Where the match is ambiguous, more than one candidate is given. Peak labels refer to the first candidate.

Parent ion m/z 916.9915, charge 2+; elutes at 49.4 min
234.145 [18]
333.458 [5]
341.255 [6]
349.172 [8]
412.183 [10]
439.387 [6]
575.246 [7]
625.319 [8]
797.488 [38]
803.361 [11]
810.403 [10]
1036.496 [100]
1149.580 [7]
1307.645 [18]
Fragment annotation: 234.145 [y(2)] | 349.172 [y(3)] | 625.319 [y(5)] | 810.403 [y(7)] | 1036.496 [y(9)] | 1149.580 [y(10)] | 1307.645 [y(12)] | 341.255 [b(3)] | 797.488 [b(8)] | 412.183 [int PEGQ] | 575.246 [int PEGQY]
Best candidate: KVLNASAIPEGQYIDSK (99%)
Modified residues: none
Elemental formula: C81H133N21O27
Mass error: +0.3 ppm
Matched intensity: 91%
Cleavages seen: 8 of 16
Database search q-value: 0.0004
Source protein: Myosin-2 (Myh2, G3UW82)
Residues: 730-746
Protein's organism: Mus musculus
Measured neutral mass: 1831.968 Da
Specificity: one end was not made by the enzyme

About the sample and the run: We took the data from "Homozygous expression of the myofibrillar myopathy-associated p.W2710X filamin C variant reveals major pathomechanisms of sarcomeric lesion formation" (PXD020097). Source species: Mus musculus. Laser microdissection of type I and II soleus fiber sarcoplasm; formic acid lysis, reduction/alkylation, tryptic digestion; ~200 ng peptides on UltiMate 3000 nano LC coupled to Q Exactive, label-free DDA; Mascot search, spectral counting. Sample conditions: material: soleus muscle fiber sarcoplasm, laser-microdissected; extract: tryptic digest. The proteins had been digested by trypsin. Spectrometer: Q Exactive.